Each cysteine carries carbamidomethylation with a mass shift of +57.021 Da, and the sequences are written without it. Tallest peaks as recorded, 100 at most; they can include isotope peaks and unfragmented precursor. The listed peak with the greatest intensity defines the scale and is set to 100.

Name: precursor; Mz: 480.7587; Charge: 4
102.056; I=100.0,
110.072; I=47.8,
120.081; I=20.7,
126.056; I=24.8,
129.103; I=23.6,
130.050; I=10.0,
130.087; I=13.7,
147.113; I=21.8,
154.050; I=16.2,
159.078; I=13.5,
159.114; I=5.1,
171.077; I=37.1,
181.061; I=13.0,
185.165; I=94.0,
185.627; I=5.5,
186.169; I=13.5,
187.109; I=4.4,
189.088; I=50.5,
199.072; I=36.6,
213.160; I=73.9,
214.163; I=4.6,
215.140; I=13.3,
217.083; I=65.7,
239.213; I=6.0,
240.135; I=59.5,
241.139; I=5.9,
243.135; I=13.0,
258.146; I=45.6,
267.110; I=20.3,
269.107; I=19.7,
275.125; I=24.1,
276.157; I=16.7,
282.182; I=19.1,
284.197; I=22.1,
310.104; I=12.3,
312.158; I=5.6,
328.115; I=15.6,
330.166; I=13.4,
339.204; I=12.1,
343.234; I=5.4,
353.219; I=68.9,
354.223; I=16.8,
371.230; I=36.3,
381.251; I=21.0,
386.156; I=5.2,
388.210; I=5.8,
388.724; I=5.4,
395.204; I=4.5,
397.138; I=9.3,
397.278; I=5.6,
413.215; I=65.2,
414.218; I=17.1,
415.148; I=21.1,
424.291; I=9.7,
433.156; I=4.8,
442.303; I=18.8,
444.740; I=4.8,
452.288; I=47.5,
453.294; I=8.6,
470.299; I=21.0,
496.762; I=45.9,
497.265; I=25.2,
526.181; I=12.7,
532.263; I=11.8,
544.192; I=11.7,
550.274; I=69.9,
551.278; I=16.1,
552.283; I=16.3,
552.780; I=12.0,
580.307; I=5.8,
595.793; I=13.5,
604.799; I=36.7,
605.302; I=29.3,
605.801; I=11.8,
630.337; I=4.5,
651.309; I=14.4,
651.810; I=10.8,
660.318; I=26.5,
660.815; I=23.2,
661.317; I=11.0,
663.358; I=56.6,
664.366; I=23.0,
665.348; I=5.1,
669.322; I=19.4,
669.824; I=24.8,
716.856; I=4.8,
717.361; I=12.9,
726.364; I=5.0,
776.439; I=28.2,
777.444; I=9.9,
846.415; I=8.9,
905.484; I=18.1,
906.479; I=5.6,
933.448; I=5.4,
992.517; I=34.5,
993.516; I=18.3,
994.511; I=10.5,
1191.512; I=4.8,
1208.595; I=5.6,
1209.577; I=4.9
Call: LVASVIESESEILHHEK, 0.99
PTMs: none
Monoisotopic mass: 1919.0000 Da
Matched intensity: 78%
Species: Homo sapiens
Neutral mass: 1919.006 Da
Peak labels:
ion	m/z
imm. E	102.056
a2	185.165
b2	213.160
y4	550.274
b4-H2O	353.219
internal ES	217.083
y3	413.215
y5	663.358
internal ES-CO	189.088
imm. H	110.072
b5-H2O	452.288
y8++	496.762
y2-H2O	258.146
y10++	604.799
internal ES-H2O	199.072
b4	371.230
y8	992.517
y10++ M+1	605.302
y6	776.439
y11-H2O++	660.318
y8++ M+1	497.265
y11++ M+1	669.824
internal HH	275.125
y1-H2O	129.103
y11-H2O++ M+1	660.815
y5 M+1	664.366
b3	284.197
y1	147.113
b5	470.299
internal HE	267.110
y11++	669.322
a5	442.303
y8 M+1	993.516
y7	905.484
y3 M+1	414.218
b4-H2O M+1	354.223
y2	276.157
y9-H2O++	552.283
y4 M+1	551.278
y1-NH3	130.087
internal AS	159.078
y10-H2O++	595.793
a2 M+1	186.169
internal IES	330.166
internal IE-CO	215.140
internal IE	243.135
y9-H2O++ M+1	552.780
y4-H2O	532.263
y10++ M+2	605.801
y11-H2O++ M+2	661.317
y8 M+2	994.511
y6 M+1	777.444
b5-H2O M+1	453.294
internal LHH	388.210
y10	1208.595
y7 M+1	906.479
internal IES-H2O	312.158
y6++	388.724
a4	343.234
internal SV-CO	159.114
y12-H2O++	716.856
internal ESES	433.156
b2 M+1	214.163
y3-H2O	395.204
internal SV	187.109

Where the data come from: This one is from Homo sapiens. The sample: material: cultured cells; method: SILAC triplex (light, medium, heavy), Q Exactive HCD DDA; mixed cell types: embryonic stem cells, embryonic stem cell-derived MSC, bone marrow-derived MSC; extract: cytosolic protein fraction; fraction: 3. Fragmentation method: HCD.